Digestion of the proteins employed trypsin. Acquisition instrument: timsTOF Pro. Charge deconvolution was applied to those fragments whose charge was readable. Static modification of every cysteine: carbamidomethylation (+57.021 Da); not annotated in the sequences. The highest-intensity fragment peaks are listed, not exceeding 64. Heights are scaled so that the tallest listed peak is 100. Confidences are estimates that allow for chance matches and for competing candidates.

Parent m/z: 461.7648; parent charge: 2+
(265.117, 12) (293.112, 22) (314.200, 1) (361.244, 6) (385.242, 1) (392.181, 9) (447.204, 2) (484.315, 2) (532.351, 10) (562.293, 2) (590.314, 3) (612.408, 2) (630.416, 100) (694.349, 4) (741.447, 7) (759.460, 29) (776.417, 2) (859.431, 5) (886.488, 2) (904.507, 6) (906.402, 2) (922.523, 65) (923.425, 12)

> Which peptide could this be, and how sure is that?
YEVAVK[+86.0368]K (90%)

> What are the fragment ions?
265.117 → a2
293.112 → b2
361.244 → y2
385.242 → internal AVK[+86.0368]
392.181 → b3
484.315 → internal VAVK[+86.0368]
630.416 → y5
741.447 → y6-H2O
759.460 → y6
776.417 → b6
922.523 → prec

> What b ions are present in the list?
b2, b3 and b6.

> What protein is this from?
Peroxisomal acyl-coenzyme A oxidase 1 (Acox1, Q9R0H0), residues 60 to 66; the same sequence is also encoded elsewhere (other genes: 1).

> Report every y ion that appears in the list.
y2, y5 and y6.

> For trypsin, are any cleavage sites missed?
There are none.